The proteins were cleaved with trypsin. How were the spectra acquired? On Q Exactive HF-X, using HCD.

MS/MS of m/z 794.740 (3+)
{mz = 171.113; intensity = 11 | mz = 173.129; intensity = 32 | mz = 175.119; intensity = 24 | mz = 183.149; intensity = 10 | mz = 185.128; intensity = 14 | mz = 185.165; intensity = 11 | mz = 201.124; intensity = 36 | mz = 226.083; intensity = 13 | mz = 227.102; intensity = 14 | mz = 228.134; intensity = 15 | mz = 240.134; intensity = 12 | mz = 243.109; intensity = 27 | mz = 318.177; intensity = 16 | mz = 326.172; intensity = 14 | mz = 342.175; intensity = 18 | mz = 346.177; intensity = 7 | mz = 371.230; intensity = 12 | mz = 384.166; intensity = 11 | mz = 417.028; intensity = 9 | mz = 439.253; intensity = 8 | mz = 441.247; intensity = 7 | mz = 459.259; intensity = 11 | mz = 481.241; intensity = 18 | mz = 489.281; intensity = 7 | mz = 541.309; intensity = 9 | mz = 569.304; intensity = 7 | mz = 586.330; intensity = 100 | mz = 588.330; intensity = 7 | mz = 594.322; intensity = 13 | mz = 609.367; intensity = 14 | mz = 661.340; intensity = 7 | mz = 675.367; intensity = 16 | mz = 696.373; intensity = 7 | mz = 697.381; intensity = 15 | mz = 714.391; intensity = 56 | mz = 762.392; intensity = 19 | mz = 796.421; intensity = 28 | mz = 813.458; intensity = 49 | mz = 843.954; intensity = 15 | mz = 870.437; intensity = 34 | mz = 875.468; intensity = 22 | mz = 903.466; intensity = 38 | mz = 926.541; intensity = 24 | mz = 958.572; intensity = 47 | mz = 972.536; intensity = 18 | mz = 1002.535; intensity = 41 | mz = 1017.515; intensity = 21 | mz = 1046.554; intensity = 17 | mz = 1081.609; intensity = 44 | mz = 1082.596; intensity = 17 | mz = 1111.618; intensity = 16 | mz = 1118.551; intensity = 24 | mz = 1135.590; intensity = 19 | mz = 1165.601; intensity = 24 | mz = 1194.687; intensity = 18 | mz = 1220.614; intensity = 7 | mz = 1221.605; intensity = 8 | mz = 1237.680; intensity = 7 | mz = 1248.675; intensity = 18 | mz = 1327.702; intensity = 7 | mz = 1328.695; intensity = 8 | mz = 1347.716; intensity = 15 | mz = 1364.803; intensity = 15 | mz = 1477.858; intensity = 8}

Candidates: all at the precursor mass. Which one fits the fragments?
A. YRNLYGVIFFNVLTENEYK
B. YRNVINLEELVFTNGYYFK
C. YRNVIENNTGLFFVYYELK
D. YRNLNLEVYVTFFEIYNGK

Answer: D (YRNLNLEVYVTFFEIYNGK).

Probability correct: 99%
Fragment assignments: 318.177 y3, 481.241 y4, 594.322 y5, 870.437 y7, 1017.515 y8, 1118.551 y9, 661.340 b5, 903.466 b7, 1002.535 b8, 1165.601 b9, 1347.716 b11-H2O, 875.468 a7
Further peaks fit a co-eluting peptide: NQVLYSTMLVFFK (2+), giving 243.109 b2, 342.175 b3, 441.247 y3, 1135.590 y9, 1248.675 y10